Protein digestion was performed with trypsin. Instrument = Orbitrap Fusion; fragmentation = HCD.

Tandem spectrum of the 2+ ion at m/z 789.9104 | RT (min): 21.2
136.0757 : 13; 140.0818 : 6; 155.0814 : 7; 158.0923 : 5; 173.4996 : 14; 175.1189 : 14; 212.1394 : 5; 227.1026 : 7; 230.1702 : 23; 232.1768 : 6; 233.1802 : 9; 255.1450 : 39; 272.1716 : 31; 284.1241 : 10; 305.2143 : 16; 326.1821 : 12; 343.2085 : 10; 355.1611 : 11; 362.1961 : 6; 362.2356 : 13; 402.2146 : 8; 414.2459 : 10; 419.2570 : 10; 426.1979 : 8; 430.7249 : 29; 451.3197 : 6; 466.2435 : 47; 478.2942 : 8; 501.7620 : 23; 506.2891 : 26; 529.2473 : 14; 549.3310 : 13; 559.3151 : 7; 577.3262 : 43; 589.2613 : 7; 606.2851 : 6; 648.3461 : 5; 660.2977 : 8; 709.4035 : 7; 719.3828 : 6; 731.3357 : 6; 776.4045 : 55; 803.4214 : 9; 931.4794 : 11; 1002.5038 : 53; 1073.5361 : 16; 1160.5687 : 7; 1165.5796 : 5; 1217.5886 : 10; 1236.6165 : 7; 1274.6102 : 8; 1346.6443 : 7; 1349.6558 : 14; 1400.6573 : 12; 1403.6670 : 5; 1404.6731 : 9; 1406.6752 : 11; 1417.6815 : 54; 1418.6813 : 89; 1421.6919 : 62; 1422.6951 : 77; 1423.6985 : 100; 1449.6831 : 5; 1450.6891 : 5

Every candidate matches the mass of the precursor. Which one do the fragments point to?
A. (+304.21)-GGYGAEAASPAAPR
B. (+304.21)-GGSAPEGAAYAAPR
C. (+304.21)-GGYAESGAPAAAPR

Option: B; peptide: (+304.21)-GGSAPEGAAYAAPR.

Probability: 99%
Annotation: y1+ (175.12); y2+ (272.17); y3+ (343.21); y4+ (414.25); y6+ (648.35); y7+ (719.38); y8+ (776.40); y11+ (1073.54); y12+ (1160.57); y13+ (1217.59); b1+ (362.24); b2+ (419.26); b3+ (506.29); b4+ (577.33); b6+ (803.42); b8+ (931.48); b10+ (1165.58); b11+ (1236.62); y1-NH3+ (158.09); y2-NH3+ (255.15); y3-NH3+ (326.18); b4-H2O+ (559.32); a3+ (478.29); a4+ (549.33); PEG internal (284.12); APEG internal (355.16); PEGAA internal (426.20); PEGAAY internal (589.26); Y immonium (136.08); whole tag (305.21)